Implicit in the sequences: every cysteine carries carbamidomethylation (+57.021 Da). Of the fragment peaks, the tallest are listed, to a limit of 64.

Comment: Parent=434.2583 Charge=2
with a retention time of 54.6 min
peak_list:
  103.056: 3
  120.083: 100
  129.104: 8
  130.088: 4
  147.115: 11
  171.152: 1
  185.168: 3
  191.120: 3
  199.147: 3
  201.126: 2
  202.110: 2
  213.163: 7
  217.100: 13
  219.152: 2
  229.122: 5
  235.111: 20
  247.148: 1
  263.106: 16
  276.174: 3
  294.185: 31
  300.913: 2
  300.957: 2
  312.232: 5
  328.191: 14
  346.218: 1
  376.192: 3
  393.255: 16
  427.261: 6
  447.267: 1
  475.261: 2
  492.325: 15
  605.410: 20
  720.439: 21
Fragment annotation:
| m/z | ion |
|---|---|
| 120.083 | imm(F) |
| 294.185 | y2 |
| 720.439 | y6 |
| 605.410 | y5 |
| 235.111 | a2 |
| 393.255 | y3 |
| 263.106 | b2 |
| 492.325 | y4 |
| 328.191 | internal-DIV |
| 147.115 | y1 |
| 129.104 | y1-H2O |
| 213.163 | internal-IV |
| 427.261 | internal-DIVV |
| 312.232 | internal-IVV |
| 229.122 | internal-DI |
| 130.088 | y1-NH3 |
| 376.192 | b3 |
| 199.147 | internal-VV |
| 185.168 | internal-IV-CO |
| 276.174 | y2-H2O |
| 219.152 | internal-VF-CO |
| 201.126 | internal-DI-CO |
| 475.261 | b4 |
| 247.148 | internal-VF |
| 171.152 | internal-VV-CO |
| 447.267 | a4 |
| 346.218 | internal-VVF |
Plausible peptides: {"FDIVVFK": "confident"}
Monoisotopic mass: 866.4902 Da
Backbone bonds with an ion: 6 of 6
Source protein: Signal peptidase I (lepB, A0A2R8A0Y9)
Protein positions: 62-68
Taxon: Carnobacterium divergens
Residues the ladder does not order: none

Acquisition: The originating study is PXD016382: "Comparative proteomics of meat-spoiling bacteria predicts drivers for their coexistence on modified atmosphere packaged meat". The protease used was trypsin. Instrument: Q Exactive HF-X (fragmentation by HCD).